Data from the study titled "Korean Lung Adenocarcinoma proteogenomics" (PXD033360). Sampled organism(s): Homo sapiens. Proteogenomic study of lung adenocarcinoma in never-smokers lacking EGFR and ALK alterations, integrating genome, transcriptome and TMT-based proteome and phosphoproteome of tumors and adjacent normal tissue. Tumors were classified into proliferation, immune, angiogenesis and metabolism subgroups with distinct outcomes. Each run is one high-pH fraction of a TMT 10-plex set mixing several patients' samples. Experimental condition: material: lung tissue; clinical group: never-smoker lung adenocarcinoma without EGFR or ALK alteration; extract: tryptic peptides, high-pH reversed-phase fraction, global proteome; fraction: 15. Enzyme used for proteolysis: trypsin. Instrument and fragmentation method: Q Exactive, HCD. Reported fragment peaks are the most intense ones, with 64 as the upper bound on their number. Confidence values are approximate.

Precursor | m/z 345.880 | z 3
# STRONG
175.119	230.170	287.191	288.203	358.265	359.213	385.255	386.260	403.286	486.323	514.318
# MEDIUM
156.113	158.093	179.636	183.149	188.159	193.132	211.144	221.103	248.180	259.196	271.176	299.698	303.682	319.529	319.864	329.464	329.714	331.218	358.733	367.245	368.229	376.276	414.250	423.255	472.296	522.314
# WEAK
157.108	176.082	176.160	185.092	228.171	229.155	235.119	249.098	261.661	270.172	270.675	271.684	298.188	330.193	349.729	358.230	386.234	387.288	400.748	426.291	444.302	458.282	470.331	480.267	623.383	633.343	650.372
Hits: {"[+229.1629]-GVQHPLR": "98%"}
Intensity explained: 72%; Bonds covered: 6 of 6; Source protein: Vacuolar protein sorting-associated protein 35 (VPS35, Q96QK1); Protein positions: 139-145; Taxon: Homo sapiens; Observed mass: 1034.618 Da; Order not fixed by the main ion series: none
Assignments: 386.260 (b2), 385.255 (y3), 514.318 (b3), 175.119 (y1), 230.170 (cleaved tag), 358.265 (a2), 287.191 (b1), 486.323 (a3), 288.203 (y2), 183.149 (PL-CO internal), 368.229 (y3-NH3), 522.314 (y4), 193.132 (y3++), 271.176 (y2-NH3), 158.093 (y1-NH3), 367.245 (y3-H2O), 211.144 (PL internal), 259.196 (a1), 235.119 (HP internal), 157.108 (y1-H2O), 261.661 (y4++), 650.372 (y5), 633.343 (y5-NH3)